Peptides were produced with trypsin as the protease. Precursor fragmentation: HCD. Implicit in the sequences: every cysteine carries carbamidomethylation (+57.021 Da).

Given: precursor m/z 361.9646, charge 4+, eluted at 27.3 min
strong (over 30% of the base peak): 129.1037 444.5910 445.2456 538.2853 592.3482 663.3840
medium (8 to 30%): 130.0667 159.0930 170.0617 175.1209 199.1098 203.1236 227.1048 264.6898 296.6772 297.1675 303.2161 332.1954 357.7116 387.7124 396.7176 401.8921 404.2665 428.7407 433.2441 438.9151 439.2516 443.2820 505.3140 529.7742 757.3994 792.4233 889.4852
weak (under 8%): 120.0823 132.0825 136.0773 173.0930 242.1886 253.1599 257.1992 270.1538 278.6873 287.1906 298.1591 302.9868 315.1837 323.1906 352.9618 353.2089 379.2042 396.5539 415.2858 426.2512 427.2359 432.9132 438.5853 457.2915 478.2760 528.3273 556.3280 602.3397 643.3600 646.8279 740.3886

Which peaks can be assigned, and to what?
159.0930: W immonium
175.1209: y1
199.1098: int. PE-CO
227.1048: int. PE
242.1886: b2
253.1599: y4²⁺
257.1992: int. KK
278.6873: b4²⁺
287.1906: int. KW-CO
296.6772: y5²⁺
297.1675: y8³⁺
303.2161: y2
315.1837: int. KW
323.1906: y6-H2O²⁺
332.1954: y6²⁺
357.7116: prec-NH3⁴⁺
387.7124: y7-H2O²⁺
396.7176: y7²⁺
401.8921: y10³⁺
404.2665: y3
443.2820: int. KKW
444.5910: y11³⁺
445.2456: y8²⁺
505.3140: y4
529.7742: y9-NH3²⁺
538.2853: y9²⁺
592.3482: y5
602.3397: y10²⁺
663.3840: y6
792.4233: y7
889.4852: y8

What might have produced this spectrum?
LKKWPEASTTKR 0.99

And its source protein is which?
LEM domain-containing protein 1 (LEMD1, Q68G75), residues 88 to 99.

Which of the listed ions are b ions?
b2 and b4.

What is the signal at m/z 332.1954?
The ion y6²⁺ gives the peak at m/z 332.1954; it corresponds to the last 6 residues (ASTTKR), charge 2+.